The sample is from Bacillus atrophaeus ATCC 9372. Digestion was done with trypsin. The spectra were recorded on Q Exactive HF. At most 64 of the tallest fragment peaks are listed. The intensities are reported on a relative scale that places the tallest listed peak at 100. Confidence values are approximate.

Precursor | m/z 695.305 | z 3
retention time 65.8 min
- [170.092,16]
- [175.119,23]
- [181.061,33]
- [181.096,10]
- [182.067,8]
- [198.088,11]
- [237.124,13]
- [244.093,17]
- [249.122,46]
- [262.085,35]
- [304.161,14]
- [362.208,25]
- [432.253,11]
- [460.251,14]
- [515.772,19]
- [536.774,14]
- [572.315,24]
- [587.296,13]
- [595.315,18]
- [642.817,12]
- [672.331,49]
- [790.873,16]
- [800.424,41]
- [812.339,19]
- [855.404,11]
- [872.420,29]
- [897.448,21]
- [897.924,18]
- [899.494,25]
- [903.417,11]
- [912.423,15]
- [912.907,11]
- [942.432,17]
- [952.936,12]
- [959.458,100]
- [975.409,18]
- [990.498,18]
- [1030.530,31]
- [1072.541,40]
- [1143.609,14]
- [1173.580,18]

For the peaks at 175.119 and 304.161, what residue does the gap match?
Delta = 129.042; match: glutamate (E) (residue mass 129.043).

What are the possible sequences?
  NM[Oxidation]NEYDQTISNYYKER (99%)

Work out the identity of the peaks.
175.119 is y1, 304.161 is y2, 432.253 is y3, 595.315 is y4, 872.420 is y6, 959.458 is y7, 1072.541 is y8, 536.774 is y8++, 1173.580 is y9, 587.296 is y9++, 262.085 is b2, 855.404 is y6-NH3, 942.432 is y7-NH3, 642.817 is y10-NH3++, 198.088 is b2-CH4SO, 244.093 is internal-NE

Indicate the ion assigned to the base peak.
m/z 959.458 is identified as y7, representing the last 7 residues (SNYYKER), charge 1+.

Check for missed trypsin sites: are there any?
1 missed, following K14.

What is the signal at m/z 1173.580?
m/z 1173.580 is y9: the last 9 residues (TISNYYKER), charge 1+.